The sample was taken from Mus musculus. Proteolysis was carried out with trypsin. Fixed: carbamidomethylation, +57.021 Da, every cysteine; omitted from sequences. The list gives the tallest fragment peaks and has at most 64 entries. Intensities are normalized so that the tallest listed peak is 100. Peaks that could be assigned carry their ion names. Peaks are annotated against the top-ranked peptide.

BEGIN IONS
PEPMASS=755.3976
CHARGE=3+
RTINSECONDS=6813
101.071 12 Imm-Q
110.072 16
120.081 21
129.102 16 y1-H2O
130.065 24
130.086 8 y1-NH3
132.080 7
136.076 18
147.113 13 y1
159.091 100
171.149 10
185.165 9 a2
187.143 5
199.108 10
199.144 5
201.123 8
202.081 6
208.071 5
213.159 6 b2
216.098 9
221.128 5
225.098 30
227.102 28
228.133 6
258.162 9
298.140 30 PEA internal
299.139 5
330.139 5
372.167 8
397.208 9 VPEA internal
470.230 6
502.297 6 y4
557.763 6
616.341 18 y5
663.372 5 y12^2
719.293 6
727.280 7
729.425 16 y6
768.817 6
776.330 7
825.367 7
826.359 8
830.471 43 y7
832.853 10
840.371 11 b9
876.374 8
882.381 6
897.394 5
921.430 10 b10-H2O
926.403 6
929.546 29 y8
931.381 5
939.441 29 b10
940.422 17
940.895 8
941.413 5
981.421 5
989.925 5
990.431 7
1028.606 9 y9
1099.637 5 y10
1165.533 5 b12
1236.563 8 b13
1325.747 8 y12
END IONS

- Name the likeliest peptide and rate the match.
  #1 VLN[Deamidated]GPDGEGVPEAVVTLNNQIK: 0.90

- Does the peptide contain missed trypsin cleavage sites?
  Missed cleavages: none.

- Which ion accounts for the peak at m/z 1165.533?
  m/z: 1165.533 | Ion: b12 | Description: the first 12 residues (VLNGPDGEGVPE), charge 1+

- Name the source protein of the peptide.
  BOS complex subunit NOMO1 (Nomo1, Q6GQT9), residues 327 to 348.